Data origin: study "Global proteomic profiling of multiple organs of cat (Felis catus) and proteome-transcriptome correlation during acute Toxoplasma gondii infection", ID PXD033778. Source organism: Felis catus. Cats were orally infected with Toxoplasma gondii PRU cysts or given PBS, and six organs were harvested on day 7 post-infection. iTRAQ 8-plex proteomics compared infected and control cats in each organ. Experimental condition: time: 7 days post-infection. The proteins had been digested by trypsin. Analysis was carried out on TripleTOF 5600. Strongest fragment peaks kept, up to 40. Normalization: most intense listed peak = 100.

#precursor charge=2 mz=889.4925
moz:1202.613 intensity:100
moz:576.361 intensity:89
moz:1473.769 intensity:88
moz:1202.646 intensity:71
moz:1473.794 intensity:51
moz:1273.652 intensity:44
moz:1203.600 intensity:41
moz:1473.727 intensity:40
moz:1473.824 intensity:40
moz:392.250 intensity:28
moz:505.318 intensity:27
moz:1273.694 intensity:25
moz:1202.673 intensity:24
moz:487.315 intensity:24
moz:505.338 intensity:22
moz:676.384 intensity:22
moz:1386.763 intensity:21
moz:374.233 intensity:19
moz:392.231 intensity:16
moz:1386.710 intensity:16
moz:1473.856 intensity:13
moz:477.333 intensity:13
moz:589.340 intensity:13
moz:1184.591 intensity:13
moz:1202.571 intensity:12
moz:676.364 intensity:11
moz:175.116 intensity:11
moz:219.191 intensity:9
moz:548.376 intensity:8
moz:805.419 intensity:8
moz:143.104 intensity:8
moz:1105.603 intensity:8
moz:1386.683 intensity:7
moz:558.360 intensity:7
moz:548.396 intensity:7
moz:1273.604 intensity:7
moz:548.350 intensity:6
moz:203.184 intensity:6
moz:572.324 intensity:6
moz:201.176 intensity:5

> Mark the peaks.
y1+ 175.116
b1+ 392.250
a2+ 477.333
b2-H2O+ 487.315
b2+ 505.338
a3+ 548.376
b3-H2O+ 558.360
y5-NH3+ 572.324
b3+ 576.361
y5+ 589.340
y6+ 676.384
y7+ 805.419
y12-H2O+ 1184.591
y12+ 1202.613
y13+ 1273.652
y14+ 1386.763

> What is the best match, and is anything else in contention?
(+304.21)-SLAPSGGVESPAVFR, 0.99

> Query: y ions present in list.
y1, y5, y6, y7, y12, y13 and y14.

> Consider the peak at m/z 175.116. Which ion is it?
Assignment for m/z 175.116: y1+, i.e. the last residue (R), charge 1+.

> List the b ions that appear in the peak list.
b1, b2 and b3.

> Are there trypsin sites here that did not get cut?
It has none.